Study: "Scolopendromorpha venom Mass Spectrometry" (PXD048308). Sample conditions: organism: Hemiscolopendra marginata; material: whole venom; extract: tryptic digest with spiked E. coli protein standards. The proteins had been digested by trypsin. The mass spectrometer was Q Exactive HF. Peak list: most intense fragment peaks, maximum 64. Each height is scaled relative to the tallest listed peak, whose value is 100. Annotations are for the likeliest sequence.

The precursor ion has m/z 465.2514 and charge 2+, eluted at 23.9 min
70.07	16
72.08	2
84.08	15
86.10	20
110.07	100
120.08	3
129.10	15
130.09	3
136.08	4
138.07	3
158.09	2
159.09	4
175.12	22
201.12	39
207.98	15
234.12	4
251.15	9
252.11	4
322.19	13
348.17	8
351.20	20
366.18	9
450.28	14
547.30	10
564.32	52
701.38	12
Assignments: 175.12 -> y1 | 322.19 -> y2 | 450.28 -> y3 | 564.32 -> y4 | 701.38 -> y5 | 351.20 -> y5²⁺ | 366.18 -> b3 | 158.09 -> y1-NH3 | 547.30 -> y4-NH3 | 348.17 -> b3-H2O | 201.12 -> a2 | 251.15 -> internal-LH | 252.11 -> internal-HN | 84.08 -> imm(K-NH3) | 86.10 -> imm(L/I) | 110.07 -> imm(H) | 120.08 -> imm(F)
Possible peptides:
- DLHNKFR (possible, 50%)
- DIHNKFR (possible, 50%)
The sequence fits with Ile and with Leu.